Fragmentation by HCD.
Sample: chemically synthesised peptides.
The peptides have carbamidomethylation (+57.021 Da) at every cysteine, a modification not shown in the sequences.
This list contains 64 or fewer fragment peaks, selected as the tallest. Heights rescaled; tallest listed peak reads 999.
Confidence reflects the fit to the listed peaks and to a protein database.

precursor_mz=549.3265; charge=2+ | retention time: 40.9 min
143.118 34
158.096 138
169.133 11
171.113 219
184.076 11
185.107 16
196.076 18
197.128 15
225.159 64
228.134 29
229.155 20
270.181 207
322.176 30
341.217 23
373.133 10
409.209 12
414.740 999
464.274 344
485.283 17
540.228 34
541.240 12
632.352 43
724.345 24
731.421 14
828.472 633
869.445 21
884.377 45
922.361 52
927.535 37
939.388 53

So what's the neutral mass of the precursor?
The value is 1096.638 Da, the product of (m/z − 1.00728) and 2.

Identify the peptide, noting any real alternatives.
AVVPVFNPVR (near certain, 99%)

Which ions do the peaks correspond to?
414.740 = y7 2+; 828.472 = y7; 464.274 = y8 2+; 171.113 = b2; 270.181 = b3; 632.352 = y5; 927.535 = y8; 143.118 = a2; 485.283 = y4; 197.128 = int. VP; 731.421 = y6; 169.133 = int. VP-CO

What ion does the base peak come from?
The m/z 414.740 peak is y7 2+, meaning the last 7 residues (PVFNPVR), charge 2+.

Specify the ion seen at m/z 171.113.
m/z 171.113 corresponds to b2, i.e. the first 2 residues (AV), charge 1+.